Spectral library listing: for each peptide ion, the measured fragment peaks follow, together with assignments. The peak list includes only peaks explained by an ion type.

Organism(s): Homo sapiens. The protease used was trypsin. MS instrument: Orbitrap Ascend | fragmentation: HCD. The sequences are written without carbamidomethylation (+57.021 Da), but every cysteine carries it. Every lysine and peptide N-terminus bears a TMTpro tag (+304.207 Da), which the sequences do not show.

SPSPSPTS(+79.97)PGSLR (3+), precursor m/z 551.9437
* 145.061 -> 6.0 int(GS)
* 157.097 -> 18.8 int(PS-CO)
* 167.081 -> 11.1 int(PS-H2O)
* 175.119 -> 8.3 y1
* 185.092 -> 13.1 int(PS)
* 265.158 -> 5.3 y5^2
* 299.669 -> 17.0 y6-H3PO4^2
* 305.214 -> 9.3 cleaved tag
* 366.105 -> 5.8 int(PTS(+79.97))
* 392.246 -> 47.8 b1
* 432.256 -> 6.6 y4
* 447.707 -> 33.8 y8^2
* 529.309 -> 63.1 y5
* 548.336 -> 16.4 a3
* 558.321 -> 43.8 b3-H2O
* 576.332 -> 100.0 b3
* 598.330 -> 16.5 y6-H3PO4
* 696.307 -> 6.0 y6
* 699.378 -> 11.7 y7-H3PO4
* 732.422 -> 7.9 a5
* 742.406 -> 9.4 b5-H2O
* 760.416 -> 33.6 b5
* 796.430 -> 37.0 y8-H3PO4
* 797.358 -> 5.3 y7
* 883.463 -> 8.9 y9-H3PO4
* 894.406 -> 25.1 y8
* 980.514 -> 5.3 y10-H3PO4
Estimated probability: 99%

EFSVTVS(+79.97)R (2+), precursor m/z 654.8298
* 175.118 -> 1.1 y1
* 434.257 -> 1.3 b1
* 605.840 -> 100.0 prec-H3PO4^2
* 668.358 -> 1.8 b3
* 767.425 -> 1.9 b4
* 777.424 -> 2.6 y7-H3PO4
* 868.473 -> 1.7 b5
Estimated probability: 95%